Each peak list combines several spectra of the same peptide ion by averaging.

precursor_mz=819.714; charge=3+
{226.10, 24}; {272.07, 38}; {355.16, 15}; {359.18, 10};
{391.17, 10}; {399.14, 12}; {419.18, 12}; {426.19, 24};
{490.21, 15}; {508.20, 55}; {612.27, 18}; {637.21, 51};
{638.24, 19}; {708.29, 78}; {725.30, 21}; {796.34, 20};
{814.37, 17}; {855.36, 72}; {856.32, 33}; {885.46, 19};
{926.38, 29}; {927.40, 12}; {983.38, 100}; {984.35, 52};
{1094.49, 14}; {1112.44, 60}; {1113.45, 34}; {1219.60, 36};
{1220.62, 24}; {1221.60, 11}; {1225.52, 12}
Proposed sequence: ATATVDALAAMDTLEGAFAEC[+57.0215]SGGK
Match probability: 0.90
Molecular formula: C102H165N27O39S2
Monoisotopic mass: 2456.1199 Da
Matched intensity: 82%
Labelled peaks: b3-H2O = 226.10; b5-H2O = 426.19; y5-H2O = 490.21; y5 = 508.20; b7-H2O = 612.27; y6 = 637.21; y6 isotope = 638.24; y7 = 708.29; b8-H2O = 725.30; b9-H2O = 796.34; b9 = 814.37; y8 = 855.36; y8 isotope = 856.32; b10 = 885.46; y9 = 926.38; y9 isotope = 927.40; y10 = 983.38; y10 isotope = 984.35; y11-H2O = 1094.49; y11 = 1112.44; y11 isotope = 1113.45; y12 = 1225.52

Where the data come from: The sample was sourced from Zea mays. MS/MS fragmentation: HCD. The fragment scans are low resolution (about ±0.5 m/z).